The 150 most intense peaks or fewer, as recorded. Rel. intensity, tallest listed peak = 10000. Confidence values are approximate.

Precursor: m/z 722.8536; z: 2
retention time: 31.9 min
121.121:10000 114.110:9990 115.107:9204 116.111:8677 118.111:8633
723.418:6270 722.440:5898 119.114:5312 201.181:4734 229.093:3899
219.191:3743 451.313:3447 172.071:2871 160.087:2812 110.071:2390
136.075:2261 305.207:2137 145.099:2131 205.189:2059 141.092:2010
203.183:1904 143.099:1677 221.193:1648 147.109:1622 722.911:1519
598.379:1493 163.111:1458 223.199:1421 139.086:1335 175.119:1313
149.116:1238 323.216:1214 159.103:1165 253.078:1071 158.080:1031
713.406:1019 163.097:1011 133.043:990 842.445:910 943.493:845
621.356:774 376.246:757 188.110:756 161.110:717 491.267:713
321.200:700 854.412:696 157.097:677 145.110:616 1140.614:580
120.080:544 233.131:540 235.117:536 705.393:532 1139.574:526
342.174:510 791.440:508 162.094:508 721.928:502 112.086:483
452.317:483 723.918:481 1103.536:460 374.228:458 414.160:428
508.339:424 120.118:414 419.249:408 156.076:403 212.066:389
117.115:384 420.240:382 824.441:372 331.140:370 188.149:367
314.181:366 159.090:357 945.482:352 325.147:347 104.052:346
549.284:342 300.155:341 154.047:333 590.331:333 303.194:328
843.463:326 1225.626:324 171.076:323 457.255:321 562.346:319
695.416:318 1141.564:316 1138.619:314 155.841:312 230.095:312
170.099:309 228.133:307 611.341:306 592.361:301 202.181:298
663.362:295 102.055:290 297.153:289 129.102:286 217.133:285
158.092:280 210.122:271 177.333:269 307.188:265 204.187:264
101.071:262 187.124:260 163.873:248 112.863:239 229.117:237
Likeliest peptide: NGGLC[Carbamidomethyl]TEDFK[iTRAQ8plex]
Certainty: confident, 99%
Chemical formula: C54[13C]7H97N16[15N]O21S; Calculated mass: 1443.6971 Da; Explained intensity: 48%; Bonds covered: 8 of 9; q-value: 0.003; Species: Penaeus vannamei
Fragment ions: 102.055 = immonium E; 114.110 = tag reporter; 115.107 = tag reporter; 116.111 = tag reporter; 117.115 = tag reporter; 118.111 = tag reporter; 119.114 = tag reporter; 120.118 = tag reporter; 121.121 = tag reporter; 133.043 = immonium C(cam); 172.071 = b2; 212.066 = b3-NH3; 229.093 = b3; 230.095 = b3 13C; 305.207 = whole tag; 314.181 = a4; 325.147 = b4-NH3; 342.174 = b4; 451.313 = y1; 452.317 = y1 13C; 598.379 = y2; 713.406 = y3; 824.441 = y4-H2O; 842.445 = y4; 943.493 = y5; 1103.536 = y6

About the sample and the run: The biological source of the sample is Penaeus vannamei. The sample: material: hepatopancreas; treatment: white spot syndrome virus infection; time: 12 h post infection. Enzymatic digestion was performed using trypsin. Instrument for these spectra: Q Exactive HF.